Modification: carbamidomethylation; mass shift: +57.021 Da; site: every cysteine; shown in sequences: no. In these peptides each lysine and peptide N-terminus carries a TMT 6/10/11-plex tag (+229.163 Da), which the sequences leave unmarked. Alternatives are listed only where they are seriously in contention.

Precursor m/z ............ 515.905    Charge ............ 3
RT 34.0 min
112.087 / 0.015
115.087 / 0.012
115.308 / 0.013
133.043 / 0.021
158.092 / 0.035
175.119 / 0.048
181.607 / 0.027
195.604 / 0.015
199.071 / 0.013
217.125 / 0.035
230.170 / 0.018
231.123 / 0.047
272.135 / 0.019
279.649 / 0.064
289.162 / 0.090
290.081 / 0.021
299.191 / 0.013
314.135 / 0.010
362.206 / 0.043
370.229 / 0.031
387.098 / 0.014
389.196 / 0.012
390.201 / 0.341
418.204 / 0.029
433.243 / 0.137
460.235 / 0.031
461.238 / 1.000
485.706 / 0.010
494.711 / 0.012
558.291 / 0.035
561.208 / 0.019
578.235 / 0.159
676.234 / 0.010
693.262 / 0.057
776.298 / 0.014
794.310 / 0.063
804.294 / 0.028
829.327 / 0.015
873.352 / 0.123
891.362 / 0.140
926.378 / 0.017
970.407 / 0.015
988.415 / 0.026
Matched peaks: 175.119 -> y(1), 289.162 -> y(3), 418.204 -> y(4), 578.235 -> y(5), 693.262 -> y(6), 794.310 -> y(7), 891.362 -> y(8), 988.415 -> y(9), 494.711 -> y(9)^2, 390.201 -> b(1), 461.238 -> b(2), 558.291 -> b(3), 158.092 -> y(1)-17, 272.135 -> y(3)-17, 561.208 -> y(5)-17, 676.234 -> y(6)-17, 776.298 -> y(7)-18, 873.352 -> y(8)-18, 970.407 -> y(9)-18, 485.706 -> y(9)-18^2, 362.206 -> a(1), 433.243 -> a(2), 290.081 -> internal CE, 314.135 -> internal PTD, 112.087 -> imm(R-17), 133.043 -> imm(C(cam)), 230.170 -> cleaved tag
Plausible peptides:
* CAPPPTDCEGGR [almost certain]
Modified residues: only the fixed ones
Intensity explained: 87%
Backbone bonds with an ion: 10 of 11
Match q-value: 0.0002
From protein: Serine protease HTRA1 (Htra1, Q9R118)
Location: 46-57
Species: Mus musculus
Precursor neutral mass: 1544.693 Da
Order not shown by the fragments: none

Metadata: Species of origin: Mus musculus. Conditions of this sample: material: primary lung fibroblasts; tmt channels: control, hypoosmotic, hyperosmotic, low temperature, high temperature (duplicates) mixed in one run. The sample was digested using trypsin. Instrument and fragmentation method: Q Exactive, HCD.